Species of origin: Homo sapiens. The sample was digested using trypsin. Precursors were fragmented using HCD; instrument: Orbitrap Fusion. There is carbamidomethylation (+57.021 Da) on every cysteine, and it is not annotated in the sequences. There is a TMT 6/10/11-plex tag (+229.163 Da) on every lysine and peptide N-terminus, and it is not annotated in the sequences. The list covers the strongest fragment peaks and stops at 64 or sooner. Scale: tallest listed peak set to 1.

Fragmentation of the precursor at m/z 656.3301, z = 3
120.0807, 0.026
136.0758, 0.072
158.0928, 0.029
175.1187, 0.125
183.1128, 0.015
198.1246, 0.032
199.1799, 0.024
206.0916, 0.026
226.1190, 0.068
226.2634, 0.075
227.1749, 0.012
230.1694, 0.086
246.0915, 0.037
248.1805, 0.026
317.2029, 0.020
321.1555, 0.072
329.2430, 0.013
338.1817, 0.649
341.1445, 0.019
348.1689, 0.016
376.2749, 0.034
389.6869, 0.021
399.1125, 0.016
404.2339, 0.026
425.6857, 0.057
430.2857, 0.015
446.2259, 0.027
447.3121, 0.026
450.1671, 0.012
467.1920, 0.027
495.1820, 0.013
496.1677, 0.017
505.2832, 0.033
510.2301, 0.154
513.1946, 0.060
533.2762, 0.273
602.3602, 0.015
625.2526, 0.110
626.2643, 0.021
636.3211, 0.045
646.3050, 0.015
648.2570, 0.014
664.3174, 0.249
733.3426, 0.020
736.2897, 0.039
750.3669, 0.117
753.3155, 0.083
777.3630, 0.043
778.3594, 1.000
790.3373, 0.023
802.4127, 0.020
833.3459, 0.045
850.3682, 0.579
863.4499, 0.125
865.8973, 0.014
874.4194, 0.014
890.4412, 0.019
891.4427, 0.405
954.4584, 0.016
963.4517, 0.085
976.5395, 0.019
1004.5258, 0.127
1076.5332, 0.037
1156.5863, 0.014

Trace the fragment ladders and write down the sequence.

Precursor m/z 656.3301 at 3+ works out to 1965.968 Da neutral mass.

y-ion ladder, read starting at the C-terminus, from H2O plus a proton (19.018):
y1 175.1187: +156.1009 = R
y2 338.1817: +163.0630 = Y
y4 510.2301: +172.0484 = a gap that fits D + G (order open)
y5 625.2526: +115.0225 = D
y6 753.3155: +128.0629 = Q
y7 850.3682: +97.0527 = P
y8 963.4517: +113.0835 = L/I
y9 1076.5332: +113.0815 = L/I
Intact peptide (MH+) less the final y ion: 890.44 = a gap, not read here

For the b series, read from the N-terminus and start from a proton (1.007):
b1 317.2029: +316.1956 = S with the terminal +229.16
b2 404.2339: +87.0310 = S
b3 533.2762: +129.0423 = E
b4 664.3174: +131.0412 = M
b5 778.3594: +114.0420 = N
b6 891.4427: +113.0833 = L/I
b7 1004.5258: +113.0831 = L/I

Putting the steps together: SSEMNLLLPQD{172.0484}YR. This is not a full sequence. L is written for L/I.

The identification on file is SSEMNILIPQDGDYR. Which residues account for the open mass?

172.0484 Da is GD, whose residues add up to 172.048.
Total: 1965.967 Da calculated, 1965.968 Da from the precursor.

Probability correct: 99%
Peak identities:
- Imm-Y, 136.0758
- y1-NH3, 158.0928
- y1, 175.1187
- internal-PQ-CO, 198.1246
- internal-IL-CO, 199.1799
- internal-PQ, 226.1190
- internal-IL, 227.1749
- intact tag, 230.1694
- internal-MN, 246.0915
- b1, 317.2029
- y2-NH3, 321.1555
- y2, 338.1817
- internal-PQD, 341.1445
- b2, 404.2339
- y7++, 425.6857
- a3, 505.2832
- y4, 510.2301
- internal-PQDGD, 513.1946
- b3, 533.2762
- y5, 625.2526
- a4, 636.3211
- b4-H2O, 646.3050
- b4, 664.3174
- y6-NH3, 736.2897
- a5, 750.3669
- y6, 753.3155
- b5, 778.3594
- y7-NH3, 833.3459
- y7, 850.3682
- a6, 863.4499
- b6-NH3, 874.4194
- b6, 891.4427
- y8, 963.4517
- b7, 1004.5258
- y9, 1076.5332